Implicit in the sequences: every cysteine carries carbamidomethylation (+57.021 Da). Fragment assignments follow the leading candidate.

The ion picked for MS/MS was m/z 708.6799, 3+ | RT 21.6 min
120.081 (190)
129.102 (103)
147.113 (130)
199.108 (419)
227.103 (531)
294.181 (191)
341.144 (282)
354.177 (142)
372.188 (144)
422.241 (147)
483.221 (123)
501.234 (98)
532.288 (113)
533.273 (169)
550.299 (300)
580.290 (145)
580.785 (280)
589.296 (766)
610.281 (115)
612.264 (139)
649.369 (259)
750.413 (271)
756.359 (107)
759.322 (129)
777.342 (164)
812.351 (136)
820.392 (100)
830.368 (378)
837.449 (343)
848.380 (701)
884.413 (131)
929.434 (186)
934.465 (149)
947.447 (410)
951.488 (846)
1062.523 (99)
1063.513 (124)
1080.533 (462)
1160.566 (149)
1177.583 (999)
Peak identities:
m/z 120.08: Imm-F
m/z 129.10: y1-H2O
m/z 147.11: y1
m/z 199.11: internal PE-CO
m/z 227.10: internal PE
m/z 294.18: y2
m/z 341.14: internal PEN
m/z 354.18: b2-H2O
m/z 372.19: b2
m/z 422.24: y3
m/z 483.22: b3-H2O
m/z 501.23: b3
m/z 532.29: y4-H2O
m/z 533.27: y4-NH3
m/z 550.30: y4
m/z 580.29: y10-H2O++
m/z 580.79: y10-NH3++
m/z 589.30: y10++
m/z 612.26: b4-H2O
m/z 649.37: y5
m/z 750.41: y6
m/z 777.34: b5
m/z 830.37: b6-H2O
m/z 837.45: y7
m/z 848.38: b6
m/z 929.43: b7-H2O
m/z 934.47: y8-NH3
m/z 947.45: b7
m/z 951.49: y8
m/z 1062.52: y9-H2O
m/z 1063.51: y9-NH3
m/z 1080.53: y9
m/z 1160.57: y10-NH3
m/z 1177.58: y10
Proposed sequence: EK[GG]EEFAVPENSTVQQFK
Conf.: 99%
Lower-ranked matches: none close
Elemental formula: C93H142N24O33; Calculated mass: 2123.0171 Da; Mass error: +0.4 ppm; Explained intensity: 93%; Bond coverage: 14 of 16; Neutral mass: 2123.018 Da; Order taken from the database: E1-K2, E4-F5

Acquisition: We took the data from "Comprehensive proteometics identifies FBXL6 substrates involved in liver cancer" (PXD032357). Sample species: Mus musculus. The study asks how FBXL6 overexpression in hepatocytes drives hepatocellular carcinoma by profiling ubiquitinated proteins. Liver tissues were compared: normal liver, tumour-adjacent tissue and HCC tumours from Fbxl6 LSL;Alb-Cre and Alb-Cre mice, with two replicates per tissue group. Experimental condition: material: liver tissue; health: hepatocellular carcinoma. The enzyme used for digestion was trypsin. Fragmentation was carried out by HCD, with Orbitrap Fusion as the instrument.